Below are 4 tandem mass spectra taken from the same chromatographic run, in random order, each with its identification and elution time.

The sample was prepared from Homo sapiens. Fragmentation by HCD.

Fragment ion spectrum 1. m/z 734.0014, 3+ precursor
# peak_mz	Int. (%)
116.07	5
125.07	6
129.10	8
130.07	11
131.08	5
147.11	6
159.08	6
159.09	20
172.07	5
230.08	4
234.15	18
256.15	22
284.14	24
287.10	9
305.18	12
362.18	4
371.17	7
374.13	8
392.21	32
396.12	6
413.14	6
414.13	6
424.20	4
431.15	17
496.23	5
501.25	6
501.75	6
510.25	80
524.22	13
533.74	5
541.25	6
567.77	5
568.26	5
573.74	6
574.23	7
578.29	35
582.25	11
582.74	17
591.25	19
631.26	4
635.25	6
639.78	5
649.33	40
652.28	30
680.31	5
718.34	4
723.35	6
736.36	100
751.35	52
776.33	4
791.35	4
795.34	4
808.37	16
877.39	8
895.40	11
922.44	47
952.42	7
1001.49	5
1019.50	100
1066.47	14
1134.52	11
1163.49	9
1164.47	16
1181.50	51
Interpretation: ASNNHQVGSGNDPWSAWSASK
Certainty: high, 99%
Other possibilities: none
Assignments: 129.10 y1-H2O; 131.08 a2; 147.11 y1; 159.08 b2; 159.09 W immonium; 172.07 internal-GN; 230.08 internal-ND; 234.15 y2; 256.15 internal-PW-CO; 284.14 internal-PW; 287.10 internal-GND; 305.18 y3; 371.17 internal-PWS; 374.13 internal-SGND; 392.21 y4; 496.23 a5; 501.25 y9-H2O++; 501.75 y9-H2O++ isotope; 510.25 y9++; 524.22 b5; 533.74 b11++; 567.77 y10++; 578.29 y5; 582.25 b12-H2O++; 582.74 b12-NH3++; 591.25 b12++; 635.25 b6-NH3; 639.78 b13++; 649.33 y6; 652.28 b6; 723.35 a7; 736.36 y7; 751.35 b7; 776.33 b15++; 791.35 b8-NH3; 808.37 b8; 877.39 b9-H2O; 895.40 b9; 922.44 y8; 952.42 b10; 1001.49 y9-H2O; 1019.50 y9; 1066.47 b11; 1134.52 y10; 1163.49 b12-H2O; 1164.47 b12-NH3; 1181.50 b12
Elution time: 44.9 minutes

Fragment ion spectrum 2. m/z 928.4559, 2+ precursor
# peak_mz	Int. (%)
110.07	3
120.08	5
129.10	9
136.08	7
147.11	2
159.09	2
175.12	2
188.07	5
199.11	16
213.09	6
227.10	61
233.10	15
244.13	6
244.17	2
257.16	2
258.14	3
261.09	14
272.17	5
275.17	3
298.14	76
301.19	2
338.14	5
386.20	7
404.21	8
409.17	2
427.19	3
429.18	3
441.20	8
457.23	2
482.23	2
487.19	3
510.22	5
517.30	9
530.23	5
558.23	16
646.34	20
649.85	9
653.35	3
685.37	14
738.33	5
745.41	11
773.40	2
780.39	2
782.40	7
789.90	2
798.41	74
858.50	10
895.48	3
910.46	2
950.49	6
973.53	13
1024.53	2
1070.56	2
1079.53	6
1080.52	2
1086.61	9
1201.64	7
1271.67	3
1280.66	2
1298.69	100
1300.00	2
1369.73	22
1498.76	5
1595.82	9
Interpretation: MEPEAPDLDLVEIEQK
Certainty: high, 99%
Other possibilities: none
Assignments: 129.10 y1-H2O; 147.11 y1; 199.11 internal-EP-CO; 213.09 internal-PD; 227.10 internal-EP; 233.10 a2; 257.16 y2-H2O; 258.14 y2-NH3; 261.09 b2; 275.17 y2; 298.14 internal-PEA; 386.20 y3-H2O; 404.21 y3; 427.19 internal-EPEA; 441.20 internal-PDLD; 457.23 internal-DLDL; 487.19 b4; 510.22 internal-PEAPD; 517.30 y4; 530.23 a5; 558.23 b5; 646.34 y5; 649.85 y11++; 653.35 internal-PDLDLV; 685.37 y12++; 745.41 y6; 789.90 y14-NH3++; 798.41 y14++; 858.50 y7; 973.53 y8; 1086.61 y9; 1201.64 y10; 1280.66 y11-H2O; 1298.69 y11; 1369.73 y12; 1498.76 y13; 1595.82 y14
Elution time: 51.6 minutes

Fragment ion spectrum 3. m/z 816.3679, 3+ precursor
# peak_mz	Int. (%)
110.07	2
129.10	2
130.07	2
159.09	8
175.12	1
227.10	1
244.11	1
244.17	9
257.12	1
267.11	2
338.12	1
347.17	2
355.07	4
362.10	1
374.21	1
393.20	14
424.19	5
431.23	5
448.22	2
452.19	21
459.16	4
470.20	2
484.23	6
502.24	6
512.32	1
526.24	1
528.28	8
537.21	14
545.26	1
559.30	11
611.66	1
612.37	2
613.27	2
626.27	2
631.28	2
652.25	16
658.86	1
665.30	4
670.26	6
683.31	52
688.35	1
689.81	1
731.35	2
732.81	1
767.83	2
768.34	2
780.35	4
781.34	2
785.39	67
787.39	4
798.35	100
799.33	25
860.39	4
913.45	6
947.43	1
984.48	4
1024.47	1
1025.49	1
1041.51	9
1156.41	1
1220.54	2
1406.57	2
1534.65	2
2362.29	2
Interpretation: ASKSGNWESSEGWGAQPEGAGAQR
Certainty: fairly high, 90%
Other possibilities: none
Assignments: 159.09 W immonium; 175.12 y1; 257.12 internal-GAQ; 374.21 y3; 393.20 y8++; 431.23 y4; 448.22 y9-H2O++; 484.23 y10-NH3++; 545.26 b6; 559.30 y6; 731.35 b7; 767.83 b15++; 785.39 y8; 860.39 b8; 913.45 y9; 947.43 b9; 984.48 y10; 1024.47 y11-NH3; 1041.51 y11; 1220.54 b12; 1534.65 b15
Elution time: 39.0 minutes

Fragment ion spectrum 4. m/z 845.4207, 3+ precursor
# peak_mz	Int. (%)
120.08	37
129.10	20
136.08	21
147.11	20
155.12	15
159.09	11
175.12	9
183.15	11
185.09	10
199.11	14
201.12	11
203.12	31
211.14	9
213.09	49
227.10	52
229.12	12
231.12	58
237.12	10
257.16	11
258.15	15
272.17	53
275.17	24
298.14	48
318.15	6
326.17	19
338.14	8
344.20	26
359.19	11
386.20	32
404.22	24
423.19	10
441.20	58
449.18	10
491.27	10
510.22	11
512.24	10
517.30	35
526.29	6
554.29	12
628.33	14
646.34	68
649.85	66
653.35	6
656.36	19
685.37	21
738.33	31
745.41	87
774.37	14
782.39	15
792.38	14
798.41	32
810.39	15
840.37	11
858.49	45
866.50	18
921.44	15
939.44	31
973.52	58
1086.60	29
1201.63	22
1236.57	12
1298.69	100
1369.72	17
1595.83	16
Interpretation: VMIFSTMEPEAPDLDLVEIEQK
Certainty: high, 99%
Other possibilities: none
Assignments: 120.08 F immonium; 129.10 y1-H2O; 147.11 y1; 185.09 internal-PD-CO; 199.11 internal-EP-CO; 201.12 internal-DL-CO; 203.12 a2; 213.09 internal-PD; 227.10 internal-EP; 229.12 internal-DL; 231.12 b2; 257.16 y2-H2O; 258.15 y2-NH3; 275.17 y2; 298.14 internal-PEA; 326.17 internal-PDL; 344.20 b3; 386.20 y3-H2O; 404.22 y3; 441.20 internal-PDLD; 491.27 b4; 510.22 internal-PEAPD; 517.30 y4; 554.29 internal-PDLDL; 628.33 y5-H2O; 646.34 y5; 649.85 y11++; 653.35 internal-PDLDLV; 685.37 y12++; 745.41 y6; 782.39 a7; 792.38 b7-H2O; 798.41 y14++; 810.39 b7; 858.49 y7; 921.44 b8-H2O; 939.44 b8; 973.52 y8; 1086.60 y9; 1201.63 y10; 1236.57 b11; 1298.69 y11; 1369.72 y12; 1595.83 y14
Elution time: 60.7 minutes